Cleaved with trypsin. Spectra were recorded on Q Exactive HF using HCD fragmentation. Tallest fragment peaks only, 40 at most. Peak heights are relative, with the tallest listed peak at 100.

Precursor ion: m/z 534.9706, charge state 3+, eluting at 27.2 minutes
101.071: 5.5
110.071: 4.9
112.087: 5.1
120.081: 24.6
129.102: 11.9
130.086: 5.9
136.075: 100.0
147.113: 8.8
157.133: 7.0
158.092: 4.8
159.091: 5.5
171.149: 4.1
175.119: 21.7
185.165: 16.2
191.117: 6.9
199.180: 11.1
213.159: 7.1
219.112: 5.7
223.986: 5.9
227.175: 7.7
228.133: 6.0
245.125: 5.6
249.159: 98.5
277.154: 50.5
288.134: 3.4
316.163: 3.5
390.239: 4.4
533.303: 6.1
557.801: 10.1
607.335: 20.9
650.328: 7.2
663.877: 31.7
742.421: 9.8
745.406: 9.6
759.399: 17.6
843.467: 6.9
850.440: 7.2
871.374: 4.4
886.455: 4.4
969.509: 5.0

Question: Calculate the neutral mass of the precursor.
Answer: 1601.890 Da, where the mass equals 3 times (m/z − 1.00728).

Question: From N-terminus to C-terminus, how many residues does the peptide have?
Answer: Number of residues: 14.

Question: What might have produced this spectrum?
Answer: LYIVQARPETVASR, probability 99%

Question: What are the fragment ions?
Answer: y1 at 175.119; y5 at 533.303; y7 at 759.399; y10^2 at 557.801; y11^2 at 607.335; y12^2 at 663.877; y13^2 at 745.406; b2 at 277.154; b3 at 390.239; y1-17 at 158.092; y2-17 at 245.125; y3-17 at 316.163; y9-17 at 969.509; a2 at 249.159; internal IV-28 at 185.165; internal IV at 213.159; internal VQ at 228.133; imm Q at 101.071; imm R-17 at 112.087; imm Y at 136.075

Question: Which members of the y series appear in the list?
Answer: y1, y5, y7, y10, y11, y12 and y13.

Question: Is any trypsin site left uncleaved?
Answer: Zero missed sites.